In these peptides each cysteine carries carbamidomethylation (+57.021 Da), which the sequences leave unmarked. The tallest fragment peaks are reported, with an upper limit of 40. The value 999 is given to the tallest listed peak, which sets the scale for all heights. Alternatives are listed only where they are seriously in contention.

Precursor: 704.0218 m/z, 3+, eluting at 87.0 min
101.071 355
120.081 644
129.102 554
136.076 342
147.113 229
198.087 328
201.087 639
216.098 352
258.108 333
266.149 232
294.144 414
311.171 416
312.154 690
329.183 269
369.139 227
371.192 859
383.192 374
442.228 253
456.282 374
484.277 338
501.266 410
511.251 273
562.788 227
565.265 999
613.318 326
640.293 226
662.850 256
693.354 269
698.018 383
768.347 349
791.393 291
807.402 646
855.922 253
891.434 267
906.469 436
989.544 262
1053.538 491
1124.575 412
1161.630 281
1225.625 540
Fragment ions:
- 147.113: y1
- 565.265: y5
- 693.354: y6
- 807.402: y7
- 906.469: y8
- 1053.538: y9
- 1124.575: y10
- 562.788: y10^2
- 1225.625: y11
- 613.318: y11^2
- 662.850: y12^2
- 791.393: y14^2
- 855.922: y15^2
- 891.434: y16^2
- 216.098: b2
- 329.183: b3
- 129.102: y1-18
- 501.266: y5-64
- 989.544: y9-64
- 1161.630: y11-64
- 198.087: b2-18
- 311.171: b3-18
- 312.154: b3-17
- 383.192: b4-17
- 511.251: b5-18
- 640.293: b6-18
- 768.347: b7-18
- 101.071: a1
- 698.018: prec-18^3
- 201.087: int. AE
- 258.108: int. EQ
- 120.081: F immonium
Best candidate: QSLAEEQVTAFVNKPSM[Oxidation]SK, probability 99%
Modified residues: oxidation on M17; Chemical formula: C90H148N24O32S; Calculated monoisotopic mass: 2109.0412 Da; Error: +1.1 ppm; From protein: Junctophilin-1 (Jph1, Q9ET80); Protein's organism: Mus musculus; Neutral mass: 2109.044 Da; Stretches of unproven order: Q1-S2, E6-Q7, P15-S18

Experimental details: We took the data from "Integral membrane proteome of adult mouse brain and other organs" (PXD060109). Biological source: Mus musculus. Experimental condition: genotype: wild type; material: skeletal muscle; extract: integral membrane fraction (carbonate-extracted); time: adult. The proteins underwent trypsin digestion.